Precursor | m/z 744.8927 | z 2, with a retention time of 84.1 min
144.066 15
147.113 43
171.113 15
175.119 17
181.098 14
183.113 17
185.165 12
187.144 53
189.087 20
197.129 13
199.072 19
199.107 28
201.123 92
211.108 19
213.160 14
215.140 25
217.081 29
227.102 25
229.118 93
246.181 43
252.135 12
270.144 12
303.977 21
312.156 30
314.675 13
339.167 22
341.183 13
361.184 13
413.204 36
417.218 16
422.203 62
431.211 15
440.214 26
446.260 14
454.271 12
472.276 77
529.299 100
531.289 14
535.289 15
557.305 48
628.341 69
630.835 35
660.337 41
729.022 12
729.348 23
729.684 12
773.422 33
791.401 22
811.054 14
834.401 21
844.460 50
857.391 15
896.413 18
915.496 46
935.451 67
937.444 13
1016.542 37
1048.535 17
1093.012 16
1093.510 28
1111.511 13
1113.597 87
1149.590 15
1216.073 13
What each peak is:
147.113 y1
201.123 a2
211.108 b2-H2O
229.118 b2
252.135 int. PTA-H2O
270.144 int. PTA
341.183 int. PTAA
529.299 y5
557.305 y11++
630.835 y12++
660.337 y6
773.422 y7
844.460 y8
915.496 y9
1016.542 y10
1113.597 y11
Best candidate: EVFPTAALMPGVEK
Confidence in the match: 0.98
Molecular formula: C68H109N15O20S; Monoisotopic mass: 1487.7694 Da; Error: +1.0 ppm; Matched intensity: 40%; Cleavages seen: 9 of 13; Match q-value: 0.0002; Protein match: Pseudouridine 5'-phosphatase (PUDP, A0AAA9S7Z9); Neutral mass: 1487.771 Da

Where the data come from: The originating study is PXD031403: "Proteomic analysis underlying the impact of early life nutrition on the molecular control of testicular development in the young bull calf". Sampled organism(s): Bos taurus. The sample: material: testes parenchyma. The peptides result from digestion with trypsin. Run on Q Exactive, fragmented with HCD.